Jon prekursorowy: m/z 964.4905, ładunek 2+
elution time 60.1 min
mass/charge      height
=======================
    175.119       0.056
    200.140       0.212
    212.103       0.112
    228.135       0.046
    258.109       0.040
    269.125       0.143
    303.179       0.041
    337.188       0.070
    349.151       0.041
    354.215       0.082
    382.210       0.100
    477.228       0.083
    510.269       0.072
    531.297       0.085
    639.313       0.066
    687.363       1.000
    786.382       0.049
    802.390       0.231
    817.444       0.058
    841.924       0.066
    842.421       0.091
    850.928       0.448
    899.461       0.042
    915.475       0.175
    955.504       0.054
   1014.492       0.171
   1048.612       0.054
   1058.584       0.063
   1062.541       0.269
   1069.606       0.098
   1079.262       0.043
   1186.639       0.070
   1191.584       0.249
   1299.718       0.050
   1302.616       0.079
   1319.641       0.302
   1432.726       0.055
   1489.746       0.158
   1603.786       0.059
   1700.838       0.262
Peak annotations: 175.119 y1 +R; 303.179 y2 +Q; 477.228 y3 +C(pam); 687.363 y5 +PL; 802.390 y6 +D; 915.475 y7 +L; 1062.541 y8 +F; 1191.584 y9 +E; 1319.641 y10 +Q; 1432.726 y11 +L; 1489.746 y12 +G; 1603.786 y13 +N; 1700.838 y14 +P; 850.928 y14++; 228.135 b2 +NI; 1302.616 y10-NH3; 841.924 y14-H2O++; 842.421 y14-NH3++; 200.140 a2; 212.103 int. PN; 258.109 int. QE; 269.125 int. PNG; 382.210 int. IPNG; 510.269 int. PNGLQ; 639.313 int. PNGLQE
Proposed peptide: NIPNGLQEFLDPLC(pam)QR
Certainty: 0.90
Chemical formula: C84H134N24O26S; Theoretical neutral mass: 1926.9622 Da; Precursor error: +2.2 ppm; Bonds covered: 13 of 15; Source protein: Afadin (AFDN, P55196); Organism: Homo sapiens

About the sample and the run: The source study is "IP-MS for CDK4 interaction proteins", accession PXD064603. Sample: Homo sapiens. Sample conditions: strain: HEK-293T; material: cells; genotype: Flag-CDK4 overexpression; treatment: anti-Flag immunoprecipitation; time: 48 h after transfection; extract: Flag M2-agarose pull-down, SDS-PAGE. Cleaved with trypsin. These are HCD spectra acquired on Orbitrap Fusion Lumos.